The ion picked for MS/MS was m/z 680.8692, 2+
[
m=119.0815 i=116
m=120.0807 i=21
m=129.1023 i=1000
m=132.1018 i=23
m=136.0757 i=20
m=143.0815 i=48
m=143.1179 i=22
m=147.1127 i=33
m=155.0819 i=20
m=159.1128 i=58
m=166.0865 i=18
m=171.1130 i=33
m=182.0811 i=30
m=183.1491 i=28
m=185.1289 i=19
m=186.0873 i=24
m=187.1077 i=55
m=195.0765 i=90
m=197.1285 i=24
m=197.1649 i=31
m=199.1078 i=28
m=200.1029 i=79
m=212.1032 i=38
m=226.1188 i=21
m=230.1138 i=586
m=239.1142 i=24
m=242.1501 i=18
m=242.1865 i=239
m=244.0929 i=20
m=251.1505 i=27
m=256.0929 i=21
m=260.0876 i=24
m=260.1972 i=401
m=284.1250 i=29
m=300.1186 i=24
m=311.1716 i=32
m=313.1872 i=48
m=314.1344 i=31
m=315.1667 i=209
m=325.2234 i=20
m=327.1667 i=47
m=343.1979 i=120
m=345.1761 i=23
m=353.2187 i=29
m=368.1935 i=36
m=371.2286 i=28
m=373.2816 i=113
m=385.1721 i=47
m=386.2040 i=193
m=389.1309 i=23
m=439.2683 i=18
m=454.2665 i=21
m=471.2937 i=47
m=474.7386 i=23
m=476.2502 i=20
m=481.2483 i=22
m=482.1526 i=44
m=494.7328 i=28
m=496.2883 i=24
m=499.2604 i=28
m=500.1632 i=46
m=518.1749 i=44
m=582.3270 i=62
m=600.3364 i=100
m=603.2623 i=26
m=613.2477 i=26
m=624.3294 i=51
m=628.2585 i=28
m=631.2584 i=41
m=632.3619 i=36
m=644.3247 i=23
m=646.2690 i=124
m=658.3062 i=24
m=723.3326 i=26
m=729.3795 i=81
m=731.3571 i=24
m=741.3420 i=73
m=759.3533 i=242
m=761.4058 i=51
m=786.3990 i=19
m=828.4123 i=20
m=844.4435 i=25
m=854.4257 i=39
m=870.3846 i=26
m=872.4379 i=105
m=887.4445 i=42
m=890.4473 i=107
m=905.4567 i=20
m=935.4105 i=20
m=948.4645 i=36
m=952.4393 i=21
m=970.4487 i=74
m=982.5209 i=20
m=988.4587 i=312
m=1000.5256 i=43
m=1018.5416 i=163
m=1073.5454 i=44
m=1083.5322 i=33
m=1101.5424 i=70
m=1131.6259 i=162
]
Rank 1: TQLKEEGSDIKL (confidence 0.99)
PTMs: none
Formula: C58H101N15O22
Calculated mass: 1359.7246 Da
Precursor error: -0.5 ppm
Explained intensity: 45%
Bond coverage: 9 of 11
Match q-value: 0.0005
From protein: Protein disulfide-isomerase 2 (pdi-2, Q17770)
Taxon: Caenorhabditis elegans
Precursor neutral mass: 1359.724 Da
Cleavage: one end was not made by the enzyme
Peaks accounted for:
230.11	b2
260.20	y2
988.46	b9
242.19	y2-H2O
1018.54	y9
1131.63	y10
343.20	b3
373.28	y3
890.45	y8
872.44	y8-H2O
600.34	b5
729.38	b6
970.45	b9-H2O
1101.54	b10
582.33	b5-H2O
761.41	y7
471.29	b4
1073.55	a10
1000.53	y9-H2O
212.10	b2-H2O
632.36	y6
1083.53	b10-H2O
353.22	internal LKE-H2O
371.23	internal LKE
494.73	b9(2+)
260.09	internal GSD
389.13	internal EGSD
132.10	y1
454.27	b4-NH3
786.40	b7

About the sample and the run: Origin (species): Caenorhabditis elegans. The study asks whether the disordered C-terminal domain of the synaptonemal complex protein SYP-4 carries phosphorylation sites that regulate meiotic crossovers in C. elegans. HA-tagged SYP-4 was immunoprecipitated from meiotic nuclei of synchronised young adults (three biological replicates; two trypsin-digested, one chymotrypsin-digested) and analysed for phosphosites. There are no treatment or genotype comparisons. The proteins underwent chymotrypsin digestion.